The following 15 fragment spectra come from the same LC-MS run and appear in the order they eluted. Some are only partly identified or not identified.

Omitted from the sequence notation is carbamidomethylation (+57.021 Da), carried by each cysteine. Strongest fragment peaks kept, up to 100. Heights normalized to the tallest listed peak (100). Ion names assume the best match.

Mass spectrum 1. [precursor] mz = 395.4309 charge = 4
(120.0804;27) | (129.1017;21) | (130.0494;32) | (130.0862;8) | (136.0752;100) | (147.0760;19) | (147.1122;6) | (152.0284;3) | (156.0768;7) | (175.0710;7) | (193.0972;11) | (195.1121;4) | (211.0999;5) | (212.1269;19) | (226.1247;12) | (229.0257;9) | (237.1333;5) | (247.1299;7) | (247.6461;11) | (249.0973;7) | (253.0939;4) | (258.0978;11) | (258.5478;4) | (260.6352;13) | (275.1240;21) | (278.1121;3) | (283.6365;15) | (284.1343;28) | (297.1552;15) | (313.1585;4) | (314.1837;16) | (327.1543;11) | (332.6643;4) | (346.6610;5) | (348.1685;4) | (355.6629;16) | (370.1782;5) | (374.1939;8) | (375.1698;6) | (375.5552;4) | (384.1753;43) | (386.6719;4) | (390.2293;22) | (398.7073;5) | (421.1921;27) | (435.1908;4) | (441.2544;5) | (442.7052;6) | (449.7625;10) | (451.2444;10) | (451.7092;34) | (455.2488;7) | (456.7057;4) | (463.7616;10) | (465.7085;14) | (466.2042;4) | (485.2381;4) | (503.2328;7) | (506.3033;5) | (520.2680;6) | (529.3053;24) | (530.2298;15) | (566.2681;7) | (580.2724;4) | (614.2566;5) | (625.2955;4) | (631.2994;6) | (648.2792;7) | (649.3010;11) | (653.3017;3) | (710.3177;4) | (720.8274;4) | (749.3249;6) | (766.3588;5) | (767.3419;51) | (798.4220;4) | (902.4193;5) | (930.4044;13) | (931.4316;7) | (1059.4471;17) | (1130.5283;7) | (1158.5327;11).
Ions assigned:
y5+	520.2680
b7+	767.3419
b7++	384.1753
b8+	930.4044
b8++	465.7085
b9+	1059.4471
b9++	530.2298
y6-H2O+	631.2994
b7-H2O+	749.3249
b7-H2O++	375.1698
b8-H2O++	456.7057
Y immonium	136.0752
Best candidate: NGEHLESYEAEIST
Reliability: 0.35

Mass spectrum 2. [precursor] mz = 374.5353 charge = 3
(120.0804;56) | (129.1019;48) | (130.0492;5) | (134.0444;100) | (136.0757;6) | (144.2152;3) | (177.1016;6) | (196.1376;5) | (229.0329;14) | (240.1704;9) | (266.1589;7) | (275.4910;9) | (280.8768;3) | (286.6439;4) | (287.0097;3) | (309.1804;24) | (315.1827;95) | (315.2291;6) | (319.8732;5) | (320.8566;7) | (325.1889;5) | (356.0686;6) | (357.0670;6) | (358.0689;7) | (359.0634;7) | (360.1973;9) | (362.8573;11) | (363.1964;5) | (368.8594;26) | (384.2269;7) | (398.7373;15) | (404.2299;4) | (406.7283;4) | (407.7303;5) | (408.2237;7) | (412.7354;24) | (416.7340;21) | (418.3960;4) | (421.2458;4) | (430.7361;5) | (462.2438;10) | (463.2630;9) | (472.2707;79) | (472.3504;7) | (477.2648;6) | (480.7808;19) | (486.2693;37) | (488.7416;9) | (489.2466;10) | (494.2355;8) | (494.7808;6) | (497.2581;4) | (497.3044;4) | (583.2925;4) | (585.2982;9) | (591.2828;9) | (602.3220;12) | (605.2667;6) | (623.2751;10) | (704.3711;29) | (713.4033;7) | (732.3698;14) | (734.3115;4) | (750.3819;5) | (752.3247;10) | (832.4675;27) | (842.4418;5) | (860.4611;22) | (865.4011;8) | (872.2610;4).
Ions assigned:
y1+	134.0444
y4+	494.2355
y5+	623.2751
y6+	752.3247
y7+	865.4011
y8++	497.2581
b2++	129.1019
b7++	421.2458
b8++	494.7808
y5-H2O+	605.2667
y6-H2O+	734.3115
y8-NH3++	488.7416
b2-NH3+	240.1704
b6-NH3++	384.2269
b7-NH3++	412.7354
b8-NH3++	486.2693
parent-NH3+++	368.8594
F immonium	120.0804
y8-NH3++ 13C	489.2466
Best candidate: KKLEERGFD
Reliability: 0.99
Elemental formula: C49H80N14O16; Monoisotopic mass: 1120.5877 Da; Mass error: -3.2 ppm; Bonds covered: 7 of 8

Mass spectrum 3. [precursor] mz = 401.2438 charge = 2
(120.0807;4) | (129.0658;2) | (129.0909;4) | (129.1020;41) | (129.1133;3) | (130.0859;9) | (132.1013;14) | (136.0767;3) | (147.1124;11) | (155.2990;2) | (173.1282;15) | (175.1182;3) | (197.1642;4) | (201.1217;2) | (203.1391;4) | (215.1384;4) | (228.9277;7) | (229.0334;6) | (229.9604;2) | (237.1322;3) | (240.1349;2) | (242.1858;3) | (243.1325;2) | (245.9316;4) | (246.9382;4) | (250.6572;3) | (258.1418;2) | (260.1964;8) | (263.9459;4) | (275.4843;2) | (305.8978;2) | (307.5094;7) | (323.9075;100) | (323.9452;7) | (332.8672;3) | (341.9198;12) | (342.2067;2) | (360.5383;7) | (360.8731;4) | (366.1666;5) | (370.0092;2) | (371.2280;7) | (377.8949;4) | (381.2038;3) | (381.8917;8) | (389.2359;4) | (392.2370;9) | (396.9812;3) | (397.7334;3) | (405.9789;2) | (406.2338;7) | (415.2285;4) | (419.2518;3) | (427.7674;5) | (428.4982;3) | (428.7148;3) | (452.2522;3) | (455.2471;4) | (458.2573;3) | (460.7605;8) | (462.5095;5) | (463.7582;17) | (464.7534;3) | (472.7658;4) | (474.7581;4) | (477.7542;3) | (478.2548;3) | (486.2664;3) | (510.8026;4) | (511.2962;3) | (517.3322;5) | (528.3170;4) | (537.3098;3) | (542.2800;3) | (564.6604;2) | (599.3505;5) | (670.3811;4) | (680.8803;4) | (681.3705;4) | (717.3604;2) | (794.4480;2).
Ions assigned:
y1+	132.1013
y2+	203.1391
b4+	415.2285
b5+	528.3170
b6+	599.3505
b7+	670.3811
parent-H2O++	392.2370
Best candidate: KTGQLAAI
Reliability: 0.55

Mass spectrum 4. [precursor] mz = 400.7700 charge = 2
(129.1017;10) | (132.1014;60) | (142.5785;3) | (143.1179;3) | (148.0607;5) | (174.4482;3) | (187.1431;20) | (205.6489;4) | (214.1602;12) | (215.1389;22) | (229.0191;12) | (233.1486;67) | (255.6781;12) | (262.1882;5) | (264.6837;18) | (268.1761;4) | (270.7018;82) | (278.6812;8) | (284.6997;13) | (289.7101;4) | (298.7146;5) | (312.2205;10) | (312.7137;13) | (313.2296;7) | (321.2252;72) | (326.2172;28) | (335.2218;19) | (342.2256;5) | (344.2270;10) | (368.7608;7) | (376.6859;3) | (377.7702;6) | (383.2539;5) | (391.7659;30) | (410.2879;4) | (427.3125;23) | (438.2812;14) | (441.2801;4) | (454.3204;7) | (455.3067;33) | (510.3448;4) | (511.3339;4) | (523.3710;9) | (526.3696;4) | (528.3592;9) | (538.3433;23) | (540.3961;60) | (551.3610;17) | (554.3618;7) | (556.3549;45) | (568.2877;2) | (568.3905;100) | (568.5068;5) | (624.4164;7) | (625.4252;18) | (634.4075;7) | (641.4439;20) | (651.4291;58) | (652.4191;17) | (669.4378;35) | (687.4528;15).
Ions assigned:
y1+	132.1014
y2+	233.1486
b3+	342.2256
b4+	455.3067
b5+	568.3905
b5++	284.6997
b6+	669.4378
b6++	335.2218
y2-H2O+	215.1389
b2-NH3+	268.1761
b4-NH3+	438.2812
b5-NH3+	551.3610
b6-H2O+	651.4291
b6-H2O++	326.2172
a4+	427.3125
a5+	540.3961
a6+	641.4439
parent-H2O++	391.7659
Best candidate: KRGILTL
Reliability: 0.60
Not ruled out: KRVALTI - 0.05
The fragments do not clearly separate these candidates.

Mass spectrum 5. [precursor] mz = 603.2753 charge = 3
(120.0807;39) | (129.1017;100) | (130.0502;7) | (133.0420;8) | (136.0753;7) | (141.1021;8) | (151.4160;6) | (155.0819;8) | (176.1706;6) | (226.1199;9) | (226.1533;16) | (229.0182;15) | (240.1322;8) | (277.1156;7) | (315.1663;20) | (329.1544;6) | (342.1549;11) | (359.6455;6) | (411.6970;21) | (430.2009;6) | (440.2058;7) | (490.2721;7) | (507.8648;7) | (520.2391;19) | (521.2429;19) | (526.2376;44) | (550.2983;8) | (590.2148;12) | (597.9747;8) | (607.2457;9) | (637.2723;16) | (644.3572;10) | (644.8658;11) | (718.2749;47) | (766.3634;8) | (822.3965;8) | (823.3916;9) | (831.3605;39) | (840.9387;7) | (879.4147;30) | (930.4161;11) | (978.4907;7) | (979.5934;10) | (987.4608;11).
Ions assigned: none
Best candidate: no peptide assigned

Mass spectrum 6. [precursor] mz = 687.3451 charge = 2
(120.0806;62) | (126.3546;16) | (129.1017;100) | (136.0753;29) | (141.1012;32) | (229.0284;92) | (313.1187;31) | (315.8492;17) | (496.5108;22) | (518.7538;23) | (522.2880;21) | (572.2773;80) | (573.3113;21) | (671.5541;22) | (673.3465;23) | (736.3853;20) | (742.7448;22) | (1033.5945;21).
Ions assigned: none
Best candidate: unassigned

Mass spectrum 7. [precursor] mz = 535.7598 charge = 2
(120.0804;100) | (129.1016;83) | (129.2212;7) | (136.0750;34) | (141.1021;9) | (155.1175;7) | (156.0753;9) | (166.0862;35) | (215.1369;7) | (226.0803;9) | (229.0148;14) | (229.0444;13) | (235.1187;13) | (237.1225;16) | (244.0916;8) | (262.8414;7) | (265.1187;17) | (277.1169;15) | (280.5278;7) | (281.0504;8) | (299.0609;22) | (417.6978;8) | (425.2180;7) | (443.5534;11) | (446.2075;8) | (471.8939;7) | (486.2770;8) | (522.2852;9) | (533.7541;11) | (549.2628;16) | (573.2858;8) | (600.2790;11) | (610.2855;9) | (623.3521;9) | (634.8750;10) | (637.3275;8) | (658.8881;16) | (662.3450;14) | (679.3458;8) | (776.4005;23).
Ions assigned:
y1+	166.0862
b5+	549.2628
b6+	662.3450
b7+	776.4005
y2-H2O+	277.1169
F immonium	120.0804
Best candidate: KFADSLNEF
Reliability: 0.85
Elemental formula: C49H71N11O16; Monoisotopic mass: 1069.5080 Da; Mass error: -2.8 ppm; Bonds covered: 4 of 8

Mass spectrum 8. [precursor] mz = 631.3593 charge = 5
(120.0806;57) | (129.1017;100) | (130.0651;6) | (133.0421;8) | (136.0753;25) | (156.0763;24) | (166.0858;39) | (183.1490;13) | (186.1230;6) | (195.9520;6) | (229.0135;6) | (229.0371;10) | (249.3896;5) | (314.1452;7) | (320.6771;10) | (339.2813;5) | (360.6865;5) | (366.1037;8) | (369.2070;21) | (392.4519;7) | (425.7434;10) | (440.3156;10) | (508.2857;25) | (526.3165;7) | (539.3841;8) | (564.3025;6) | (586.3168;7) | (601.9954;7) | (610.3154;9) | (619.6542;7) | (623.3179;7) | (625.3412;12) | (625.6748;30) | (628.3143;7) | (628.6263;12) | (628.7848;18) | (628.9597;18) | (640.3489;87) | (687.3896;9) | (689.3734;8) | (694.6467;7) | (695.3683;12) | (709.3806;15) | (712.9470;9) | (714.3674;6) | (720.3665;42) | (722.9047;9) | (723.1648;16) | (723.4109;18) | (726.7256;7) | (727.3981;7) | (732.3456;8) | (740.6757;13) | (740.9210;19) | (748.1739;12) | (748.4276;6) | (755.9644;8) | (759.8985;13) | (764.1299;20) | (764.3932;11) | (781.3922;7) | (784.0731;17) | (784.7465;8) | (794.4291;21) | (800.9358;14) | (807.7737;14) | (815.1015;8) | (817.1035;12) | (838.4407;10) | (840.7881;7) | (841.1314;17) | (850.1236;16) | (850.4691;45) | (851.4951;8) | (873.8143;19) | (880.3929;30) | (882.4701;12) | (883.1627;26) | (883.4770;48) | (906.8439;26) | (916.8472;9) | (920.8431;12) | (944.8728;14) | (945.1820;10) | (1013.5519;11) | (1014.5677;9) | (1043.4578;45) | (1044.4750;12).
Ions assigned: none
Best candidate: no confident match

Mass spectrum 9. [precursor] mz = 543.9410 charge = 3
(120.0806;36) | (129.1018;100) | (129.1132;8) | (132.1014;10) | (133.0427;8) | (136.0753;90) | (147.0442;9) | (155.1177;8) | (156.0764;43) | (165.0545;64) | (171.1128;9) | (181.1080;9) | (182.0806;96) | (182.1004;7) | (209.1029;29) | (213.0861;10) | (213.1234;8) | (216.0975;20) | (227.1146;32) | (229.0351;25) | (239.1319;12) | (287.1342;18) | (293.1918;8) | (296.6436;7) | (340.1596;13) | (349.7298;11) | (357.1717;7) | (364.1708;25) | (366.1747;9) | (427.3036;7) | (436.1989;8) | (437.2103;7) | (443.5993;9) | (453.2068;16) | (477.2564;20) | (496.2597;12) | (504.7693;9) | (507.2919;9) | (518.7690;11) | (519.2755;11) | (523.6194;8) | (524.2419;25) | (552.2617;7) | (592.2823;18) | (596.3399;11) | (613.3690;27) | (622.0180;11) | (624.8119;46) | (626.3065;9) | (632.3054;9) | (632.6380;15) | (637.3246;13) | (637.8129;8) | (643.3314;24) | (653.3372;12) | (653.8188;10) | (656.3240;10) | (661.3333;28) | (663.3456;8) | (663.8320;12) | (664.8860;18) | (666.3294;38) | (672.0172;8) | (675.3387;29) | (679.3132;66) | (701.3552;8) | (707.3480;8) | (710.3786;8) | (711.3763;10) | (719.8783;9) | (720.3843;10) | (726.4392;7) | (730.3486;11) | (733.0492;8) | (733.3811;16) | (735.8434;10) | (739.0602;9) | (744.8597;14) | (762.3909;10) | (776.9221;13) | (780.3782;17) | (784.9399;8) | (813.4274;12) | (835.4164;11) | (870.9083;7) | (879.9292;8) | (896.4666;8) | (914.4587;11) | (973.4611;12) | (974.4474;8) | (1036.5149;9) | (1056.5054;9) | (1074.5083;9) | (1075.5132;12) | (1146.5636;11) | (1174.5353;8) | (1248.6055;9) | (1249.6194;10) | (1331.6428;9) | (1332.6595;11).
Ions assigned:
y1+	182.0806
b3+	436.1989
b8++	518.7690
b10+	1248.6055
b10++	624.8119
b11++	675.3387
b11-H2O+	1331.6428
b11-NH3+	1332.6595
b11-H2O++	666.3294
F immonium	120.0806
R immonium	129.1132
C(cam) immonium	133.0427
Y immonium	136.0753
b8++ 13C	519.2755
b10+ 13C	1249.6194
Best candidate: KFCPLRSFPDTVY
Reliability: 0.90
Elemental formula: C76H112N18O20S; Monoisotopic mass: 1628.8021 Da; Mass error: -0.6 ppm; Bonds covered: 5 of 12

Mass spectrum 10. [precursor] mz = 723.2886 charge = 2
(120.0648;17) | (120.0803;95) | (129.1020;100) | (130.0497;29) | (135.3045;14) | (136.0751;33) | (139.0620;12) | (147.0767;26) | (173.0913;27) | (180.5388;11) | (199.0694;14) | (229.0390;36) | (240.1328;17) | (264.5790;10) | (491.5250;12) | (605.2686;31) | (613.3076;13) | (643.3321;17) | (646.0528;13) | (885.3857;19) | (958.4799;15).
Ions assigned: none
Best candidate: unknown

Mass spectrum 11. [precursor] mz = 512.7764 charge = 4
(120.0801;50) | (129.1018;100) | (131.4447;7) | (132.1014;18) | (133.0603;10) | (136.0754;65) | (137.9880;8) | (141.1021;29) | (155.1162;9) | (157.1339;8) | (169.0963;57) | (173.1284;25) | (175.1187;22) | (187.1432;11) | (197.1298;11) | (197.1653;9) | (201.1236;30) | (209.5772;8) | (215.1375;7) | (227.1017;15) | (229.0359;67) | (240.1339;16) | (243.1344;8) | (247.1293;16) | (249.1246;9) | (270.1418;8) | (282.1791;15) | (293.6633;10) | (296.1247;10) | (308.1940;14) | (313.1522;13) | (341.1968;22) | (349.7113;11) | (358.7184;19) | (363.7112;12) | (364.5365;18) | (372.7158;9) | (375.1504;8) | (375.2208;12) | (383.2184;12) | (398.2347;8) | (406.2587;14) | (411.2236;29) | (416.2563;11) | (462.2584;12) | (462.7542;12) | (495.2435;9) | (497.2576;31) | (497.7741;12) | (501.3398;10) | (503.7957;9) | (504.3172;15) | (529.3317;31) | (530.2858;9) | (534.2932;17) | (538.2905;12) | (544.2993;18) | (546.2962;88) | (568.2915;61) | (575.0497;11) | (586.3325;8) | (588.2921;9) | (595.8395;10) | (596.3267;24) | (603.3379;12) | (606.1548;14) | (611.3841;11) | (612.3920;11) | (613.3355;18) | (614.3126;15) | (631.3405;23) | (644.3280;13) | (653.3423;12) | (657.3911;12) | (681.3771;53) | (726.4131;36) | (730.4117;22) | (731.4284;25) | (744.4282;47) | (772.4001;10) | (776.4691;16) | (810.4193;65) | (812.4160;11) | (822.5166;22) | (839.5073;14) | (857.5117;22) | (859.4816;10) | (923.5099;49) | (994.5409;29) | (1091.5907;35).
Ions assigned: none
Best candidate: unknown
Seems to contain ions of: KISSIQSIVPALEIANAHR/4 at m/z 512.55, with y1+ 175.1187, y4+ 497.2576, b5+ 529.3317, y5+ 568.2915, b6+ 657.3911, y6+ 681.3771, b7+ 744.4282, y7+ 810.4193, b8+ 857.5117, y8+ 923.5099, y9+ 994.5409, y10+ 1091.5907

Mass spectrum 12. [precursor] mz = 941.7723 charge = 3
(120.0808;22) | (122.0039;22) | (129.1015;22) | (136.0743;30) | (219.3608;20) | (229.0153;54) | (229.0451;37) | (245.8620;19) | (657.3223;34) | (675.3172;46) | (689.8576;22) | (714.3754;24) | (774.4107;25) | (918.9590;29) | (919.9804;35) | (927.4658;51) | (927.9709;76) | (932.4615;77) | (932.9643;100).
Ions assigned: none
Best candidate: unidentified

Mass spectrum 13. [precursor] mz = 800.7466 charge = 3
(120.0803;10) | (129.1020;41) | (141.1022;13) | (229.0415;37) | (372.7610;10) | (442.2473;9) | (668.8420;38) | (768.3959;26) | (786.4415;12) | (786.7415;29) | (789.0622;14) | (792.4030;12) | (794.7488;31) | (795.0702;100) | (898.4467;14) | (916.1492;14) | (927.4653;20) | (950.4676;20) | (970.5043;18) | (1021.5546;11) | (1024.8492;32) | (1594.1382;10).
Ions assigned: none
Best candidate: unknown

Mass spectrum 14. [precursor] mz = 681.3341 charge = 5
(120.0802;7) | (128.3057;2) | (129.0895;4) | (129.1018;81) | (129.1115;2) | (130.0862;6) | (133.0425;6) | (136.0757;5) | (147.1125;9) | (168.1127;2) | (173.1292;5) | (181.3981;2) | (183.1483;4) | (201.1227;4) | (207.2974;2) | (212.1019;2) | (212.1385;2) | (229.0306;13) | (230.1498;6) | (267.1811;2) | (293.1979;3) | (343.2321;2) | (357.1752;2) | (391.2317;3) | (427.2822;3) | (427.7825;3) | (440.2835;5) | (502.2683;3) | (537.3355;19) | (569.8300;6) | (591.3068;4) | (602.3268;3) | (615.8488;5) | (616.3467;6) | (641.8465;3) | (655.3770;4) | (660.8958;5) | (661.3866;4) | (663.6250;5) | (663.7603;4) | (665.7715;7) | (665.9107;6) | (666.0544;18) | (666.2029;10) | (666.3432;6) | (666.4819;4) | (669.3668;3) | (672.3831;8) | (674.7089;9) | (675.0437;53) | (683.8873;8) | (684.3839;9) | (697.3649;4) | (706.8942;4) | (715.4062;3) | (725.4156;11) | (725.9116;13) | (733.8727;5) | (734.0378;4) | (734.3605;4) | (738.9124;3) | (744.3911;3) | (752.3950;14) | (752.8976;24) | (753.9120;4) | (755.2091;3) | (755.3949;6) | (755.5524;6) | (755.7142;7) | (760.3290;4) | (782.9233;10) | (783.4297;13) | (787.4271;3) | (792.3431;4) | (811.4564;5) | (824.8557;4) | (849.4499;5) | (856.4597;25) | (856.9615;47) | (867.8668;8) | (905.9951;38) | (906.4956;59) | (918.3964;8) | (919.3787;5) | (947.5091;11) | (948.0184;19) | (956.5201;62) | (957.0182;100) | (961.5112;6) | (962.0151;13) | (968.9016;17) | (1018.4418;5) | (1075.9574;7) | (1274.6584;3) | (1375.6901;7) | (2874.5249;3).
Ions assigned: none
Best candidate: unidentified

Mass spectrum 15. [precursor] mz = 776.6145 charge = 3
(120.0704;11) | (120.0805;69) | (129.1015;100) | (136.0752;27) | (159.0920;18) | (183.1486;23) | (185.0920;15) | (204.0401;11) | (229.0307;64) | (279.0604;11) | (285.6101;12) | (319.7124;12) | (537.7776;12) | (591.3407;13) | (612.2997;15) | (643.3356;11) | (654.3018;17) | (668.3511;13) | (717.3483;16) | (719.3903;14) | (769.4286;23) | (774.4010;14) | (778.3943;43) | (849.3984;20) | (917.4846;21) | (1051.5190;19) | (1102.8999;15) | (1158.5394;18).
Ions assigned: none
Best candidate: unidentified

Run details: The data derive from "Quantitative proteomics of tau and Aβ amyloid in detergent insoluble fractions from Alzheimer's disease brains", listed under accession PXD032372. Species: Homo sapiens. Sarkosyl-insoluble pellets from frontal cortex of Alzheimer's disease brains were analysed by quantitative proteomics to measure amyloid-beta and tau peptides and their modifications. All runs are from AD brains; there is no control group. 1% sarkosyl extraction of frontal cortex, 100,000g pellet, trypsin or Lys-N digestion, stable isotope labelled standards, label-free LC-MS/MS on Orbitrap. Sample details: material: frontal cortex; clinical group: Alzheimer's disease. Digestion was done with Lys-N. Instrument and fragmentation method: Orbitrap Eclipse, HCD.